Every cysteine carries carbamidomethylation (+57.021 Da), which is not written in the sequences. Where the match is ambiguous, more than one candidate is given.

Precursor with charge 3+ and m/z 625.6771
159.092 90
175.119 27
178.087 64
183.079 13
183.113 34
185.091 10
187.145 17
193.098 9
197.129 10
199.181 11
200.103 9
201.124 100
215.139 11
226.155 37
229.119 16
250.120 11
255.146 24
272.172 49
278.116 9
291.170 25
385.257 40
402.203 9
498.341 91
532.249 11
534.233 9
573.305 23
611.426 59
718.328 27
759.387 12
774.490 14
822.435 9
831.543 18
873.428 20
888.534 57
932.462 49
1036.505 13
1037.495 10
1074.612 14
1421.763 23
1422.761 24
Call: EVPKPSYWGGYLLIPR
Probability correct: 99%
Theoretical neutral mass: 1874.0091 Da
Precursor error: +0.2 ppm
Share of listed intensity explained: 66%
Bond coverage: 10 of 15
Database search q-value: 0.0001
Observed mass: 1874.009 Da
Annotation: 159.092 [immonium W], 175.119 [y1], 185.091 [int PS], 197.129 [int VP], 201.124 [a2], 226.155 [int PK], 229.119 [b2], 255.146 [y2-NH3], 272.172 [y2], 278.116 [int GGY], 385.257 [y3], 498.341 [y4], 534.233 [int PSYW], 573.305 [int PKPSY], 611.426 [y5], 759.387 [int PKPSYW], 774.490 [y6], 888.534 [y8], 1074.612 [y9], 1421.763 [y12], 1422.761 [y12+i]

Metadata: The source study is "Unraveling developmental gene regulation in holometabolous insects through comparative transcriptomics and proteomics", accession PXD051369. Sample organism: Bombyx mori. Experimental condition: material: whole animal; time: pupa, day 3 post-pupation; stage: pupa. Cleaved with trypsin. Instrument = Orbitrap Exploris 480; fragmentation = HCD.